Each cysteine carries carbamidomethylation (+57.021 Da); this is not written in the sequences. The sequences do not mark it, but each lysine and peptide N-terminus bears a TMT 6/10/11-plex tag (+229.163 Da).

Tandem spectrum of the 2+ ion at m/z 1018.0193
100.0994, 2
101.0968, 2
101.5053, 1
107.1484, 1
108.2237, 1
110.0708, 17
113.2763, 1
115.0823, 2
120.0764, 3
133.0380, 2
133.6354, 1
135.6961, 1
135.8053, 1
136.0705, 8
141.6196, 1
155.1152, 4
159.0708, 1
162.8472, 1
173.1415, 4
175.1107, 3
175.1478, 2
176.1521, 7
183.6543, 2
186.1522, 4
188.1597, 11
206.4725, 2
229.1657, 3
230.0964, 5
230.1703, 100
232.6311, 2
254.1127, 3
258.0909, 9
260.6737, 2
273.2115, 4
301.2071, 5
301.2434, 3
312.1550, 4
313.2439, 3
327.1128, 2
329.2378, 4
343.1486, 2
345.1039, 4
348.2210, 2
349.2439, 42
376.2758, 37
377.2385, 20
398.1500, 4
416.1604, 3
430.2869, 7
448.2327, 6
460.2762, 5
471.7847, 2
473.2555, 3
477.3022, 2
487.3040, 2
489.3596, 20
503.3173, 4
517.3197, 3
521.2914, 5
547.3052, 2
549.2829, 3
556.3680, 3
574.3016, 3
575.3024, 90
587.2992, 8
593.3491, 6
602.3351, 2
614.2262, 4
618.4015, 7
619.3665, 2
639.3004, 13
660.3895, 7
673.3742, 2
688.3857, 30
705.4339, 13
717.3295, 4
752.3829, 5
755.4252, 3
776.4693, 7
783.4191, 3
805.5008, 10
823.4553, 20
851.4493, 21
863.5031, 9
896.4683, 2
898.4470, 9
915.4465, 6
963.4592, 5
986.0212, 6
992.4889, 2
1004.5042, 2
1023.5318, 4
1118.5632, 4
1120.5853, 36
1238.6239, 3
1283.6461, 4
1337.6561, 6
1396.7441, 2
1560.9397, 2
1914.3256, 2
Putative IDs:
* FM[Oxidation]DLYPCSASELK [high]
Chemical formula: C85[13C]8H145N17[15N]2O27S2
Precursor error: +1.6 ppm
Bond coverage: 11 of 12
From protein: Cleavage stimulation factor subunit 3 (CSTF3, Q12996)
Location: 530-542
Order not shown by the fragments: M2-D3
Explained peaks:
tag ion: 230.1703
a(1): 349.2439
y(1): 376.2758
b(1): 377.2385
int. PCSA: 416.1604
b(2)-CH4SO: 460.2762
y(2): 489.3596
b(3)-CH4SO: 575.3024
y(3): 618.4015
b(3): 639.3004
b(4)-CH4SO: 688.3857
y(4): 705.4339
b(4): 752.3829
y(5): 776.4693
b(5)-CH4SO: 851.4493
y(6): 863.5031
b(5): 915.4465
precursor-CH4SO^2+: 986.0212
y(7): 1023.5318
y(8): 1120.5853
y(9): 1283.6461
y(10): 1396.7441

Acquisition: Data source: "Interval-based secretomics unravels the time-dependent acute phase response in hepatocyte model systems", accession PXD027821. Taxonomy: Homo sapiens. Recorded for this sample: material: secretome (cell culture supernatant). Digest: trypsin. MS used: Q Exactive.